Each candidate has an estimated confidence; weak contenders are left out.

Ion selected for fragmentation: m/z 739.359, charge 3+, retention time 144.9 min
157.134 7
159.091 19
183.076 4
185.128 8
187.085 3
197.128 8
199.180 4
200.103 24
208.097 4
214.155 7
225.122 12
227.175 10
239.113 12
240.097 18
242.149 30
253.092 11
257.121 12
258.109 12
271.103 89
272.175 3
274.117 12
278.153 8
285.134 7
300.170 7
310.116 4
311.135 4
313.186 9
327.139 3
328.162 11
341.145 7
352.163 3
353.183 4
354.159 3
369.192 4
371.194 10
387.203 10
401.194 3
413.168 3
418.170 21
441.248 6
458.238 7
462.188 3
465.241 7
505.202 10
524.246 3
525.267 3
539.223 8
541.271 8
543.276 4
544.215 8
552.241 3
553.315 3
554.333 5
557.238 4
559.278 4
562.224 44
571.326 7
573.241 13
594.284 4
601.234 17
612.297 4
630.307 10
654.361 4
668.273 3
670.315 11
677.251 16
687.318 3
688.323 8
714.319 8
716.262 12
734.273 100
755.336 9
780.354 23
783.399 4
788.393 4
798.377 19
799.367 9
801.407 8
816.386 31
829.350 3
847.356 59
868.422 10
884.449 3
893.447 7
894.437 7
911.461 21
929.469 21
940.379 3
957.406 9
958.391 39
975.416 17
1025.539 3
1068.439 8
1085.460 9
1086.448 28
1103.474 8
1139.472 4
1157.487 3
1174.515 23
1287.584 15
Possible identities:
- LQETASWLLAQQLGDGSFHD: 99%
Formula: C98H146N26O33
Bond coverage: 16 of 19
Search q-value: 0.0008
Measured neutral mass: 2215.055 Da
Cleavage: one end was not made by the enzyme
Order not shown by the fragments: L1-Q2, T4-A5, H19-D20
Assigned peaks:
157.134: internal LA-CO
159.091: Imm-W
185.128: internal LA
199.180: internal LL-CO
200.103: internal AQ
214.155: a2
225.122: b2-NH3
227.175: internal LL
240.097: internal QE-H2O
242.149: b2
253.092: y2-H2O
257.121: internal QQ
258.109: internal QE
271.103: y2
272.175: internal WL-CO
274.117: internal SW
285.134: internal FH
300.170: internal WL
313.186: internal LAQ
328.162: internal AQQ
353.183: b3-H2O
369.192: internal SWL-H2O
371.194: b3
387.203: internal SWL
418.170: y3
441.248: internal LAQQ
458.238: internal ASWL
505.202: y4
525.267: b5-H2O
543.276: b5
544.215: y5-H2O
552.241: y10(2+)
562.224: y5
612.297: b6-H2O
630.307: b6
677.251: y6
716.262: y7-H2O
734.273: y7
788.393: a7
798.377: b7-H2O
799.367: b7-NH3
816.386: b7
829.350: y8-H2O
847.356: y8
911.461: b8-H2O
929.469: b8
957.406: y9-H2O
958.391: y9-NH3
975.416: y9
1085.460: y10-H2O
1086.448: y10-NH3
1103.474: y10
1157.487: y11-NH3
1174.515: y11
1287.584: y12

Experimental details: Digested with trypsin. The measurements were made on Q Exactive Plus.